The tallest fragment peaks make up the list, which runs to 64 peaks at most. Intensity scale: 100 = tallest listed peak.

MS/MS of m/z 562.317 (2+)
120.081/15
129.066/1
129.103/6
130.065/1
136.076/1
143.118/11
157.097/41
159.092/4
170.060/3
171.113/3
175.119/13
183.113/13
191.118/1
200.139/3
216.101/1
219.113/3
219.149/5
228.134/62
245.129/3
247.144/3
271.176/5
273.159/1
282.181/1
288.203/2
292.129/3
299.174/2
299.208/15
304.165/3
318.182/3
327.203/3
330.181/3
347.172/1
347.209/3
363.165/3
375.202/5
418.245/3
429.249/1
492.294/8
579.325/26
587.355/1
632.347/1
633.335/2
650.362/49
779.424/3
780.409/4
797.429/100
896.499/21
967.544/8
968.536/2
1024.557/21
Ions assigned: y1 +R (175.119), y2 +I (288.203), y4 +GF (492.294), y5 +S (579.325), y6 +A (650.362), y7 +F (797.429), y8 +V (896.499), y9 +A (967.544), y10 +G (1024.557), b2 +VG (157.097), b3 +A (228.134), b4 +V (327.203), y2-17 (271.176), y3-17 (418.245), y6-17 (633.335), y7-18 (779.424), y7-17 (780.409), a2 (129.103), a3 (200.139), a4 (299.208), int. GA (129.066), int. AV-28 (143.118), int. AV (171.113), int. FA-28 (191.118), int. FA (219.113), int. VF-28 (219.149), int. VF (247.144), int. SGF (292.129), int. AVF (318.182), int. FASG (363.165), int. GAVF (375.202), immonium F (120.081)
Candidate sequences:
#1 VGAVFASGFIR (confidence 0.99)
Mods: none; Formula: C53H82N14O13; Monoisotopic mass: 1122.6186 Da; Cleavages seen: 9 of 10; Order not fixed by the main ion series: G8-F9

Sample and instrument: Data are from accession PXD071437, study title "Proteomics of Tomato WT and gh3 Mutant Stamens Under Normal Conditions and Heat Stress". Sampled organism(s): Solanum lycopersicum. Sample details: strain: Micro-Tom; material: stamens from 10 mm floral buds. Proteolysis: trypsin. The measurements were made on Q Exactive.